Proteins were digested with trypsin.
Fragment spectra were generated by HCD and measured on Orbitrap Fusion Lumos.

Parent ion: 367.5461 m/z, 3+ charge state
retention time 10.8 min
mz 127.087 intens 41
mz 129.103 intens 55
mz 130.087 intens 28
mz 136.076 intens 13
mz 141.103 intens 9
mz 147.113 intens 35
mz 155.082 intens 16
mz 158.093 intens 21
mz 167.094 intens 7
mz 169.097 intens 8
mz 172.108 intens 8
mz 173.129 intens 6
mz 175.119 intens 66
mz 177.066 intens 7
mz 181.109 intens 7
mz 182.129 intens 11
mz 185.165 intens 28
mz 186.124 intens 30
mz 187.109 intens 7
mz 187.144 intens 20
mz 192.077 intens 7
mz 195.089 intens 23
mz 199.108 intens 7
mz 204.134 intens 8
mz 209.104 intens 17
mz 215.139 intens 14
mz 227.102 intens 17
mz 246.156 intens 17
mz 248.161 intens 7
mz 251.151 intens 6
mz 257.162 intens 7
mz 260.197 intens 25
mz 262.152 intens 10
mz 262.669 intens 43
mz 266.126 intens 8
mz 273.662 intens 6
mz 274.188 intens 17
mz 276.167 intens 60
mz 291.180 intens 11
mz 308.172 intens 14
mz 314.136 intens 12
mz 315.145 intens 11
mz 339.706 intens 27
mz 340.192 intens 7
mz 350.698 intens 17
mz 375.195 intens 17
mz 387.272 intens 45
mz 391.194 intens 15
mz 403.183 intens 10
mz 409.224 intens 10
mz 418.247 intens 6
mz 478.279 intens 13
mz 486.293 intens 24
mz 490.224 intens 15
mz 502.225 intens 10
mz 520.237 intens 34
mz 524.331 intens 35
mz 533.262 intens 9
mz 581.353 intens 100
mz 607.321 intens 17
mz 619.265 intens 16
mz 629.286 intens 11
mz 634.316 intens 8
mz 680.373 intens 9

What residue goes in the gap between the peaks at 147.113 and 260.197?
With a residue mass of 113.084, leucine or isoleucine (L/I) matches the gap of 113.084.

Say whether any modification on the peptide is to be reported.
Modifications to report: none.

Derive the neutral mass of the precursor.
Take the m/z, subtract 1.00728, multiply what remains by 3, and you get 1099.616 Da.

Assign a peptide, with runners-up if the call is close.
VIAHGHPELK 99%

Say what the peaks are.
147.113 y(1); 260.197 y(2); 486.293 y(4); 680.373 y(6); 409.224 y(7)++; 478.279 b(5); 308.172 b(6)++; 129.103 y(1)-H2O; 130.087 y(1)-NH3; 185.165 a(2)

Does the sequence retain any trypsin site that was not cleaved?
The peptide contains none.